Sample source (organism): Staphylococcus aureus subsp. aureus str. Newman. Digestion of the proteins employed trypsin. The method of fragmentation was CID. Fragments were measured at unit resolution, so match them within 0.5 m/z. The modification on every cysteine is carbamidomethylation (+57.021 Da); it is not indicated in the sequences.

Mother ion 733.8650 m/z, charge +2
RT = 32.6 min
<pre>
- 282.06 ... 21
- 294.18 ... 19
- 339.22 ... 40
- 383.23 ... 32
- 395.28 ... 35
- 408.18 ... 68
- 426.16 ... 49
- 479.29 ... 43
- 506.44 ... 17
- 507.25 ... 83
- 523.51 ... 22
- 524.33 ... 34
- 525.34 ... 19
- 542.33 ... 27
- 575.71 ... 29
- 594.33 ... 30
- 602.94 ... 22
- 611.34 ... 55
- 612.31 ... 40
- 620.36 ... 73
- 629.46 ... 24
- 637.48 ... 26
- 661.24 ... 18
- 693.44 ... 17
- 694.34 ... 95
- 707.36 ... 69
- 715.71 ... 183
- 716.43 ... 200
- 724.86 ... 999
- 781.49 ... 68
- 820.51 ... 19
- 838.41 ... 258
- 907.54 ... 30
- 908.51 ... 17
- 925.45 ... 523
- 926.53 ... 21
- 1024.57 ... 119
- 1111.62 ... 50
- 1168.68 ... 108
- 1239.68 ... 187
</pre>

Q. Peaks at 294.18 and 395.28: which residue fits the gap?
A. The observed gap, 101.10, agrees with the residue mass of threonine (T), 101.05.

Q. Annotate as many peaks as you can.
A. 294.18 y2 +FK, 395.28 y3 +T, 523.51 y4 +Q, 637.48 y5 +N, 694.34 y6 +G, 781.49 y7 +S, 838.41 y8 +G, 925.45 y9 +S, 1024.57 y10 +V, 1111.62 y11 +S, 1168.68 y12 +G, 1239.68 y13 +A, 542.33 b6, 629.46 b7 +S, 820.51 y8-H2O, 907.54 y9-H2O, 282.06 b3-NH3, 339.22 b4-NH3, 426.16 b5-NH3, 524.33 b6-H2O, 611.34 b7-H2O, 724.86 parent-H2O++

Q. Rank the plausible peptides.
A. QVAGSVSGSGNQTFK, probability 99%

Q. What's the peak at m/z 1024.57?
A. The signal at m/z 1024.57 corresponds to y10, namely the last 10 residues (VSGSGNQTFK), charge 1+.

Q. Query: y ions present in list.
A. y2, y3, y4, y5, y6, y7, y8, y9, y10, y11, y12 and y13.

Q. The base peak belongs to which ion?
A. m/z 724.86 is due to parent-H2O++, that is, the whole peptide after loss of water.